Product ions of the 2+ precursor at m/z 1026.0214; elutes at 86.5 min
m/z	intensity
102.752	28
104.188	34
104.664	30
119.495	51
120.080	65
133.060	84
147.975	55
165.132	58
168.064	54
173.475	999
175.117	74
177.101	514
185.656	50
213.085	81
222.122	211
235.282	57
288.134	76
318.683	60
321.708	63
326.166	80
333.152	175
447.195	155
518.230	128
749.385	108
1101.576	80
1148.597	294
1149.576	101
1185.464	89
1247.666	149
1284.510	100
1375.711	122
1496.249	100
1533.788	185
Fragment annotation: 175.117 = y1 +R, 749.385 = y6, 1148.597 = y10, 1247.666 = y11 +V, 1375.711 = y12 +Q, 1533.788 = y14 +GT, 333.152 = b2 +[+57.0215]-FQ, 447.195 = b3 +N, 518.230 = b4 +A, 177.101 = a1, 120.080 = imm. F
Matches:
  [+57.0215]-FQNAGTQVTNALNFAIER 40%
Neutral mass: 2050.028 Da

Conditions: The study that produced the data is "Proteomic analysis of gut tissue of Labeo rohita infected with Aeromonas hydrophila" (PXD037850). Taxon: Labeo rohita. Sample conditions: material: intestine tissue; treatment: vehicle (PBS injection); time: 48 hours post infection. Digestion was done with trypsin. Note that the data were acquired on Orbitrap Fusion with HCD fragmentation.